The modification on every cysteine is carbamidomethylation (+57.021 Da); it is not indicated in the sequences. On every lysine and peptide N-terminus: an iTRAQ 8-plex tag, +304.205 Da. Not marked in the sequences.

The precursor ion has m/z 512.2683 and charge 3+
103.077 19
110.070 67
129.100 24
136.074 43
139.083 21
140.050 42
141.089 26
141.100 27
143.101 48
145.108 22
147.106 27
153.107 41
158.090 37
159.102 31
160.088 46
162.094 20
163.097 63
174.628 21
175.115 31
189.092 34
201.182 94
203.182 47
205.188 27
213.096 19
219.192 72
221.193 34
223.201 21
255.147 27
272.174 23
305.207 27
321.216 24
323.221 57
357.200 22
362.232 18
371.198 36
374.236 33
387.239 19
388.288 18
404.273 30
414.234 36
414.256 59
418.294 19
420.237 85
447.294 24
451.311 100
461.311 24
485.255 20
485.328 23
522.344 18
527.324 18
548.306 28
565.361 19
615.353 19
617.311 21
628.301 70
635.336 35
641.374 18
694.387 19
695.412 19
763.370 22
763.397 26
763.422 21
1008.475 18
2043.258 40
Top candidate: DAGSQMNIAAPR
Assignment confidence: near certain, 99%
Next best: n/a
Mods: only the fixed ones
Molecular formula: C56[13C]7H107N20[15N]O21S
Error: -3.0 ppm
Bond coverage: 8 of 11
Neutral mass: 1533.783 Da
Ion assignments: 420.237: b1 | 414.256: y4 | 158.090: y1-NH3 | 635.336: b4 | 548.306: b3 | 255.147: y2-NH3 | 763.397: b5 | 272.174: y2 | 617.311: b4-H2O | 485.255: y9-H2O^2 | 1008.475: b7 | 527.324: y5 | 641.374: y6

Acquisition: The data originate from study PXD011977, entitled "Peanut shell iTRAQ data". Sample species: Arachis hypogaea. Digestion was done with trypsin. MS used: TripleTOF 5600.